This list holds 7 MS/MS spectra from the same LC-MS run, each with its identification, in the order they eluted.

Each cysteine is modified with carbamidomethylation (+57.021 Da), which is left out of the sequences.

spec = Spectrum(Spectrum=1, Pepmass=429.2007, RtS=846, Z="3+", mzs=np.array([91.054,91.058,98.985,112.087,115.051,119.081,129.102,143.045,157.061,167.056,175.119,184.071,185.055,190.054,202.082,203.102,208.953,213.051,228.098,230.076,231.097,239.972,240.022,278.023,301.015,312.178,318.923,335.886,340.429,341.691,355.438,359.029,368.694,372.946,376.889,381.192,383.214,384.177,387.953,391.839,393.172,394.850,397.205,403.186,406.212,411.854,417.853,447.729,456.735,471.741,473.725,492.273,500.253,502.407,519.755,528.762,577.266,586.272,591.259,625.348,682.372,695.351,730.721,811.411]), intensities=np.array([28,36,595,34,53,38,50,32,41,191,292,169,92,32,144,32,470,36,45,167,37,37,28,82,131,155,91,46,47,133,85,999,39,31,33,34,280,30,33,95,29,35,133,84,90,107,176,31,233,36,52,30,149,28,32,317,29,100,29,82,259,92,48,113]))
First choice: NDGSTEGK[GG]AHR
Conf.: very high, 99%
Molecular formula: C49H80N20O21 | Theoretical neutral mass: 1284.5807 Da | Error: -0.3 ppm
Peak assignments: y1 = 175.119; y2 = 312.178; y3 = 383.214; y4 = 625.348; y5 = 682.372; y5²⁺ = 341.691; y6 = 811.411; y6²⁺ = 406.212; y7²⁺ = 456.735; y8²⁺ = 500.253; y9²⁺ = 528.762; y10²⁺ = 586.272; b2 = 230.076; y6-H2O²⁺ = 397.205; y7-H2O²⁺ = 447.729; y9-H2O²⁺ = 519.755; y10-H2O²⁺ = 577.266; b2-NH3 = 213.051; a2 = 202.082; imm R-NH3 = 112.087

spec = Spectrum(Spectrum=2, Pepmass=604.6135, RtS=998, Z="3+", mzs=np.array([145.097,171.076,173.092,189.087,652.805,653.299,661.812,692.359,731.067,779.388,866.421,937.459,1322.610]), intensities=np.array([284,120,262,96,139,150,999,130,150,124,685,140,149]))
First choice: ATSTEPSNSASSSK[GG]SEK
Conf.: high, 85%
Alternatives: something unlisted (very low, 15%)
Molecular formula: C70H118N22O34 | Theoretical neutral mass: 1810.8181 Da | Error: +0.3 ppm
Peak assignments: y5 = 692.359; y6 = 779.388; y7 = 866.421; y8 = 937.459; y12 = 1322.610; y12²⁺ = 661.812; b2 = 173.092; y12-H2O²⁺ = 652.805; y12-NH3²⁺ = 653.299; a2 = 145.097; int TS-H2O = 171.076; int TS = 189.087

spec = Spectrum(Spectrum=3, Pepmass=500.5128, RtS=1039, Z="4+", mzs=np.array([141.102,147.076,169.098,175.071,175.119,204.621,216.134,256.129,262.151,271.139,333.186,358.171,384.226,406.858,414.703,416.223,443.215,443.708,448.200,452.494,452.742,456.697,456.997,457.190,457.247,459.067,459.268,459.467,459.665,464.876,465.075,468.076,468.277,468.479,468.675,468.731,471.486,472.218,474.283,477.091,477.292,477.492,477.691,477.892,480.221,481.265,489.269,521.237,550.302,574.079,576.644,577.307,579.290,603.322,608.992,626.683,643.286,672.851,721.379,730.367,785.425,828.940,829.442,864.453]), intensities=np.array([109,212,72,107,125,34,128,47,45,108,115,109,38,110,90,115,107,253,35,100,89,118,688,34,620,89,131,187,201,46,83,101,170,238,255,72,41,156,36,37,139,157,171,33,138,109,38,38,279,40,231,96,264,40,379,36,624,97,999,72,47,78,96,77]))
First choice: SSPASKPGSTPSRPSSAK[GG]R
Conf.: high, 90%
Molecular formula: C81H139N29O30 | Theoretical neutral mass: 1998.0243 Da | Error: -1.1 ppm
Peak assignments: y1 = 175.119; y9²⁺ = 550.302; y12²⁺ = 672.851; y13²⁺ = 721.379; y14²⁺ = 785.425; y15²⁺ = 828.940; y16²⁺ = 864.453; y16³⁺ = 576.644; y17³⁺ = 608.992; y17⁴⁺ = 456.997; b2 = 175.071; a2 = 147.076; int SPA = 256.129; int PASK = 384.226; y17⁴⁺ iso1 = 457.247; y15²⁺ iso1 = 829.442

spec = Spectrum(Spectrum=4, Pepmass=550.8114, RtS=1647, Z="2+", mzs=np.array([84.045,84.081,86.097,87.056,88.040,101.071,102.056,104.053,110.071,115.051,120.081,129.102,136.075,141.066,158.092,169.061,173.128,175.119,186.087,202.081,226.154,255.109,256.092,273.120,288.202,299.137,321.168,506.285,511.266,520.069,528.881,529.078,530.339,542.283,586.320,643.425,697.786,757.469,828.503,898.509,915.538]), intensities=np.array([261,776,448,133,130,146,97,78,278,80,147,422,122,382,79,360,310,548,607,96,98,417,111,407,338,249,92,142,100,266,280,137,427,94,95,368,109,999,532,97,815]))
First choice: ANSANLK[GG]LR
Conf.: very high, 99%
Molecular formula: C45H81N17O15 | Theoretical neutral mass: 1099.6098 Da | Error: -1.4 ppm
Peak assignments: y1 = 175.119; y2 = 288.202; y3 = 530.339; y4 = 643.425; y5 = 757.469; y6 = 828.503; y7 = 915.538; b2 = 186.087; b3 = 273.120; y7-NH3 = 898.509; y8-H2O²⁺ = 506.285; b2-NH3 = 169.061; b3-H2O = 255.109; b3-NH3 = 256.092; a2 = 158.092; int NS = 202.081; imm L/I = 86.097; imm N = 87.056

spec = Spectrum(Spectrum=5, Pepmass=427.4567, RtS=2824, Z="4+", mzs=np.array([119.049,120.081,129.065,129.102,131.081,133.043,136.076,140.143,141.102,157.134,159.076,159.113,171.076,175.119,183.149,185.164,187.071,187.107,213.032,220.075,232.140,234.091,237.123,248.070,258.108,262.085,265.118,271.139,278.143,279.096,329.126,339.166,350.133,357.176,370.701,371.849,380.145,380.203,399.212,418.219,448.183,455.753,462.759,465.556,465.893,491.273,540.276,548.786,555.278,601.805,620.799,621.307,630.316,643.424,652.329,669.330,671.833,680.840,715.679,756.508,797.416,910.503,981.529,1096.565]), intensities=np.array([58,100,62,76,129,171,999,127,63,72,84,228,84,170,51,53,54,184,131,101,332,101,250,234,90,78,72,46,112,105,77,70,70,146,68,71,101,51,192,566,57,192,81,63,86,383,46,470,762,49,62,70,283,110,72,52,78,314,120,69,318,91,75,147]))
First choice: VSCTYDALK[GG]HWGR
Conf.: very high, 99%
Molecular formula: C74H111N23O22S | Theoretical neutral mass: 1705.7995 Da | Error: -1.0 ppm
Peak assignments: y1 = 175.119; y2 = 232.140; y3 = 418.219; y4 = 555.278; y4²⁺ = 278.143; y5 = 797.416; y5²⁺ = 399.212; y6 = 910.503; y6²⁺ = 455.753; y7 = 981.529; y7²⁺ = 491.273; y8 = 1096.565; y8²⁺ = 548.786; y9²⁺ = 630.316; y10²⁺ = 680.840; b2 = 187.107; b4 = 448.183; y8-NH3²⁺ = 540.276; y9-H2O²⁺ = 621.307; y10-H2O²⁺ = 671.833; b3-H2O = 329.126; a2 = 159.113; int DA-CO = 159.076; int DA = 187.071; int SC-CO = 220.075; int CT-CO = 234.091; int TY-CO = 237.123; int SC = 248.070; int CT = 262.085; int TY = 265.118; int YD = 279.096; int YDA = 350.133; int TYD = 380.145; int K[GG]H = 380.203; imm C(cam) = 133.043; imm Y = 136.076

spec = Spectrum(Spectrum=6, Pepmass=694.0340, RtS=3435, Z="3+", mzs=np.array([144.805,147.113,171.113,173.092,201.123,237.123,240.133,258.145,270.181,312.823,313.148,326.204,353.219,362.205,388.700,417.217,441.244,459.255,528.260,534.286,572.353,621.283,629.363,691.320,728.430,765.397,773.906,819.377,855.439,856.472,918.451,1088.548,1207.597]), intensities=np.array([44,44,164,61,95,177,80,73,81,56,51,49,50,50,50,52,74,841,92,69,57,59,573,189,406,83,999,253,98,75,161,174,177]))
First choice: LGVTYPK[GG]GMYQVGLPSQK
Conf.: very high, 99%
Molecular formula: C94H150N24O27S | Theoretical neutral mass: 2079.0823 Da | Error: -1.0 ppm
Peak assignments: y1 = 147.113; y3 = 362.205; y4 = 459.255; y6 = 629.363; y7 = 728.430; y11 = 1207.597; y13²⁺ = 773.906; y14²⁺ = 855.439; b2 = 171.113; b3 = 270.181; b5 = 534.286; y2-NH3 = 258.145; y3-NH3²⁺ = 173.092; y4-H2O = 441.244; y13-NH3²⁺ = 765.397; b4-H2O = 353.219; int VT = 201.123; int PSQ = 313.148; int PK[GG]GM = 528.260; int PK[GG]GMY = 691.320; int PK[GG]GMYQ = 819.377

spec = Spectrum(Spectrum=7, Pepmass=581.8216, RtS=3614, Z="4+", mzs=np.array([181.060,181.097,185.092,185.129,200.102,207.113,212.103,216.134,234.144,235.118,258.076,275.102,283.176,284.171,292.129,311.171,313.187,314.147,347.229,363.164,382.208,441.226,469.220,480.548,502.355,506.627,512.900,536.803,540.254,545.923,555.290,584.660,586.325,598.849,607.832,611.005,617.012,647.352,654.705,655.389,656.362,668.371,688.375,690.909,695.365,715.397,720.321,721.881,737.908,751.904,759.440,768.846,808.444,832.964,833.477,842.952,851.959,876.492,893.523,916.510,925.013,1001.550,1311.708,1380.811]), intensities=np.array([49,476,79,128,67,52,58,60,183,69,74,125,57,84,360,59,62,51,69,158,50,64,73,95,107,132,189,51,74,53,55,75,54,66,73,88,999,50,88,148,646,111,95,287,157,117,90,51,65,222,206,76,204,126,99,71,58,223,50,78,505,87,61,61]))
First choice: AIGAQNLLTMPGGVAK[GG]AGYLHK
Conf.: high, 90%
Molecular formula: C103H170N30O29S | Theoretical neutral mass: 2323.2471 Da | Error: +4.4 ppm
Peak assignments: y2 = 284.171; y6 = 688.375; y8 = 1001.550; y11²⁺ = 607.832; y12 = 1311.708; y12²⁺ = 656.362; y13²⁺ = 721.881; b2 = 185.129; b4 = 313.187; b6 = 555.290; b7 = 668.371; y16-H2O²⁺ = 876.492

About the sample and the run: Sampled organism(s): Mus musculus. Conditions of this sample: material: macrophages; treatment: interleukin-4; extract: K-ε-GG ubiquitin remnant peptide enrichment. The digest was prepared with trypsin. Mass spectrometer: Q Exactive. Fragmentation method: HCD.